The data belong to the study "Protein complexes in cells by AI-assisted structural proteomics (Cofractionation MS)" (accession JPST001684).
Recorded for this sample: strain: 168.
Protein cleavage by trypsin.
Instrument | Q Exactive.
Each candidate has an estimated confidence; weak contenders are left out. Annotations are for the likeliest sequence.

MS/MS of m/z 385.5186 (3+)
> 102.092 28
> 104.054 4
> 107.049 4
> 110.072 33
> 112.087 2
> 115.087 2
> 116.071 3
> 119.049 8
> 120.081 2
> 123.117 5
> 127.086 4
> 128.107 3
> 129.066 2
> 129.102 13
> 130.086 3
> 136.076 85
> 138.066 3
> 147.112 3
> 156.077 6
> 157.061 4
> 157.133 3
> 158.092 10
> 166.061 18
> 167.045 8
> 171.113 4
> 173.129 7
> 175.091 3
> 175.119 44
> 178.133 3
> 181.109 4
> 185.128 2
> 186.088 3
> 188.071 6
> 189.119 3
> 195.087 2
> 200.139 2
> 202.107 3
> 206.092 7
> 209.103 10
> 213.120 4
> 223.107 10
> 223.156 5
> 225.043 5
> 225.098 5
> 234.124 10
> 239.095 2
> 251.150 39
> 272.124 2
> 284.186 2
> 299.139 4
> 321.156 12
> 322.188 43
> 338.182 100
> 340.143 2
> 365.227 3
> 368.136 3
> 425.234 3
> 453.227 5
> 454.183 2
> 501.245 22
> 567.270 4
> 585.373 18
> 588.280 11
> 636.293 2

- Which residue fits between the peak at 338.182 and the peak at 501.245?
  The match is tyrosine (Y): gap 163.063, residue mass 163.063.

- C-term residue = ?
  Arginine (R).

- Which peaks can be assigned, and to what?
  - imm(M), 104.05
- imm(H), 110.07
- imm(R-NH3), 112.09
- imm(Y), 136.08
- y1-NH3, 158.09
- y1, 175.12
- internal HA-CO, 181.11
- internal HA, 209.10
- a2, 223.16
- b2, 251.15
- y2-NH3, 321.16
- b3, 322.19
- y2, 338.18
- internal HAM, 340.14
- a4, 425.23
- b4, 453.23
- internal HAMN, 454.18
- y3, 501.25
- b5, 567.27
- y4, 588.28
- b6-H2O, 636.29

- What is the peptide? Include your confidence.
  IHAMNSYYR
P(correct): 0.99
Lower-ranked matches: none

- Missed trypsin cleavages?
  No missed sites.

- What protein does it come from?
  Uncharacterized protein YvfG (yvfG, P71066), residues 27 to 35.

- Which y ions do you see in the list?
  y1, y2, y3 and y4.

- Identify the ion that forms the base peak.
  That peak, m/z 338.182, is y2: the last 2 residues (YR), charge 1+.